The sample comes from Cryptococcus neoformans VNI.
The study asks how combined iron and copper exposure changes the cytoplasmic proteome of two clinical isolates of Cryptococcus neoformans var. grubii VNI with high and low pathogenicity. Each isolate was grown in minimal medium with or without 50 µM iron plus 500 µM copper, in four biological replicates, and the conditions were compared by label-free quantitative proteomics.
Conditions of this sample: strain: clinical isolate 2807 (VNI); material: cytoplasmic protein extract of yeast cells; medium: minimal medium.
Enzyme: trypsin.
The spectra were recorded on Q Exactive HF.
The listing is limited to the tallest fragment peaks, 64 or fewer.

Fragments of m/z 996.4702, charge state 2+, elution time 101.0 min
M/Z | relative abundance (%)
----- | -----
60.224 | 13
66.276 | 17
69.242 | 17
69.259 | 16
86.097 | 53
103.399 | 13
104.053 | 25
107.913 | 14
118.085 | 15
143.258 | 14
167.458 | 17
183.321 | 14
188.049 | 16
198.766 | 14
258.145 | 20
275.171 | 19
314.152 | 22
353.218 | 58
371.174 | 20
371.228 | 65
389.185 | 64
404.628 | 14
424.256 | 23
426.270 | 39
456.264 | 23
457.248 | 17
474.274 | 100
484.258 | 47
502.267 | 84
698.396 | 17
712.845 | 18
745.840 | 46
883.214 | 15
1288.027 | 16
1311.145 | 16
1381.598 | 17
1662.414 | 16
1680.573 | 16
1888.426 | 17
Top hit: MSLGLPVGAVMNC(cam)ADNSGAK (weak, 60%); other (weak, 40%)
Marked peaks:
86.097	imm L/I
104.053	imm M
258.145	y3-NH3+
275.171	y3+
314.152	b3-H2O+
371.174	b4-H2O+
371.228	int SLGL
389.185	b4+
424.256	int PVGAV
474.274	a5+
484.258	b5-H2O+
502.267	b5+
698.396	b7+
745.840	y15++